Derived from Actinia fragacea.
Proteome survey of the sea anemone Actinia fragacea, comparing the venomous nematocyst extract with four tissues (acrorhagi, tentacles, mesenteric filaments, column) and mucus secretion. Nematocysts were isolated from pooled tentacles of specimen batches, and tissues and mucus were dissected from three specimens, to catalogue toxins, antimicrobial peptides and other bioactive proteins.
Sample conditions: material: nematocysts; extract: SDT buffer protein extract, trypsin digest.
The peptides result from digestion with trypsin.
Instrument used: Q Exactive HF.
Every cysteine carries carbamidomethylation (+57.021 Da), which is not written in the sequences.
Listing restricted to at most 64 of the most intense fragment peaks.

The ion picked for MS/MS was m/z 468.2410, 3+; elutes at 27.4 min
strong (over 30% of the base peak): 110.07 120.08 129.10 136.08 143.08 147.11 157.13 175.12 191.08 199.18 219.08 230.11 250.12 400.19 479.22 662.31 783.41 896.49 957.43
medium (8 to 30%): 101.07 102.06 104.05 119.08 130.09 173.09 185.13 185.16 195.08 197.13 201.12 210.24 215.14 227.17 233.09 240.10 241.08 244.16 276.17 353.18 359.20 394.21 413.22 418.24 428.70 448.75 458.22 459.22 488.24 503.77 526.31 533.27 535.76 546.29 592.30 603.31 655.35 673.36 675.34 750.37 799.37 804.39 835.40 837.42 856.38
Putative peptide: NYTQLQELHTR
Confidence: 99%
Explained intensity: 27%
Bonds covered: 7 of 10
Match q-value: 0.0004
Protein: Glutathione peroxidase (LOC116303299, A0A6P8IP98)
Observed mass: 1401.701 Da
Order not fixed by the main ion series: N1-Q4
Fragment matches:
ion	m/z
immonium Q	101.07
immonium E	102.06
immonium H	110.07
immonium Y	136.08
y1+	175.12
a2+	250.12
y2+	276.17
y3+	413.22
y7++	448.75
y8-H2O++	503.77
y4+	526.31
y5+	655.35
y6+	783.41
y7+	896.49